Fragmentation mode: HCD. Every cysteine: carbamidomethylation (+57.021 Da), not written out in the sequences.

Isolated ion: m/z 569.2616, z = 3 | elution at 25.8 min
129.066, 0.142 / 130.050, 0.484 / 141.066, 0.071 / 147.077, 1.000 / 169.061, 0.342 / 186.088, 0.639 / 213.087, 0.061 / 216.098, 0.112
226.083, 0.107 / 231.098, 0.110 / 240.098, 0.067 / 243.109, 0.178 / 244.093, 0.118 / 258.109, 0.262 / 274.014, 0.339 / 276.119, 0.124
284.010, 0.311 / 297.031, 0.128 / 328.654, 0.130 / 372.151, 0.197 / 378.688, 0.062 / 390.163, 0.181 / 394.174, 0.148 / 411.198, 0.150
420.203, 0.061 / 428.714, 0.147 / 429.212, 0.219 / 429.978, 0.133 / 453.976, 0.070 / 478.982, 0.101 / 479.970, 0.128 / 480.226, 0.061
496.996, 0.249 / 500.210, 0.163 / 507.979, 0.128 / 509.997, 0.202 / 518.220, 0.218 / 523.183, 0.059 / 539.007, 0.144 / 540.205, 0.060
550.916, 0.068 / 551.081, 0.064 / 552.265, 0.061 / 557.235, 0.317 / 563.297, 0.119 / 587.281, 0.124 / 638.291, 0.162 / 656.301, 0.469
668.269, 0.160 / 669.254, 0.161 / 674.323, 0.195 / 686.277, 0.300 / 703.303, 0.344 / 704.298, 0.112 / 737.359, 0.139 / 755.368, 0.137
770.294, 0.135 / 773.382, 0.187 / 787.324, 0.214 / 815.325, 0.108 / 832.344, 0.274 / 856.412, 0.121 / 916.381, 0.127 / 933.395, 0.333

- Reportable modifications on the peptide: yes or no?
  None.

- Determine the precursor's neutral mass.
  Applying (m/z − 1.00728) × 3 yields 1704.763 Da.

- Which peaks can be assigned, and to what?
  147.077 is y1+; 186.088 is b2+; 130.050 is y1-NH3+; 656.301 is b8-H2O+; 703.303 is y6+; 169.061 is b2-NH3+; 933.395 is y8+; 686.277 is y6-NH3+; 832.344 is y7+; 258.109 is y2-H2O+; 429.212 is b5+; 518.220 is y4+; 372.151 is y3-H2O+; 773.382 is b9+; 390.163 is y3+; 243.109 is b3+; 500.210 is y4-H2O+; 411.198 is b5-H2O+; 129.066 is y1-H2O+; 755.368 is b9-H2O+; 276.119 is y2+; 587.281 is b7+; 856.412 is b10-H2O+; 244.093 is int(NE); 216.098 is int(NE-CO); 231.098 is int(TE); 815.325 is y7-NH3+; 226.083 is b3-NH3+; 213.087 is int(TE-H2O)

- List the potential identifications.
  GQGSVSASVTEGQQNEQ (confidence 99%)

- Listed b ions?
  b2, b3, b5, b7 and b9.